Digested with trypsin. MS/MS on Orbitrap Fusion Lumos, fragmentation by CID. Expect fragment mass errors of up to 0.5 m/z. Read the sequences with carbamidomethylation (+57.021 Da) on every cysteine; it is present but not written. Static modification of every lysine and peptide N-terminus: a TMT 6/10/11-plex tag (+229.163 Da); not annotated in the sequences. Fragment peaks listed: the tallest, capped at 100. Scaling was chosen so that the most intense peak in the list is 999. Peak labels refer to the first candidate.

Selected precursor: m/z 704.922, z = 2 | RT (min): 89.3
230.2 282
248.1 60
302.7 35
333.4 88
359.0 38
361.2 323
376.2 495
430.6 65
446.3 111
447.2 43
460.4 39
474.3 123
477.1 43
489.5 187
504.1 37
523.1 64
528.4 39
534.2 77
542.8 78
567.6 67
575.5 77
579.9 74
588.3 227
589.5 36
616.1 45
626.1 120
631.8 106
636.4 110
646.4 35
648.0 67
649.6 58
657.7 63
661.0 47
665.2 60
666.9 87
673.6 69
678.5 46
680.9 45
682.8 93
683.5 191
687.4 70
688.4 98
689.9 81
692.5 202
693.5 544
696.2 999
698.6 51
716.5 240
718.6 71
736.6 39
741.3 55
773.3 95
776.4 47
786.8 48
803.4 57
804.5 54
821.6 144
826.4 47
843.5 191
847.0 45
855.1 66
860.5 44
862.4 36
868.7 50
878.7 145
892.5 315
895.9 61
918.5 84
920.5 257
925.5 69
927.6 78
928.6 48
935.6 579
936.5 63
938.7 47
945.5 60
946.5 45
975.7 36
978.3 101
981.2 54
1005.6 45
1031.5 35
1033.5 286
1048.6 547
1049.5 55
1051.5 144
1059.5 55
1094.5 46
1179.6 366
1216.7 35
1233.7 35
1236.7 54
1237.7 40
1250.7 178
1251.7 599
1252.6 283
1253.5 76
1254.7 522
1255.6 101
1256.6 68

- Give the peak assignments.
  376.2 y1 +K, 489.5 y2 +L, 636.4 y3 +F, 693.5 y4 +G, 821.6 y5 +Q, 935.6 y6 +N, 1048.6 y7 +L, 361.2 b1 +M, 474.3 b2 +L, 588.3 b3 +N, 716.5 b4 +Q, 773.3 b5 +G, 920.5 b6 +F, 1033.5 b7 +L, 918.5 y6-NH3, 446.3 a2, 688.4 a4, 1005.6 a7, 696.2 precursor-H2O++, 589.5 b3 isotope, 936.5 y6 isotope, 1049.5 y7 isotope

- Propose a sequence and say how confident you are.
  {"MLNQGFLK": "confident"}

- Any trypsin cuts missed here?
  There are none.

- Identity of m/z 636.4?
  What appears at m/z 636.4 is y3, namely the last 3 residues (FLK), charge 1+.

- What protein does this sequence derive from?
  F-box only protein 28 (FBXO28, Q9NVF7), residues 101 to 108.

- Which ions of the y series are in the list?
  y1, y2, y3, y4, y5, y6 and y7.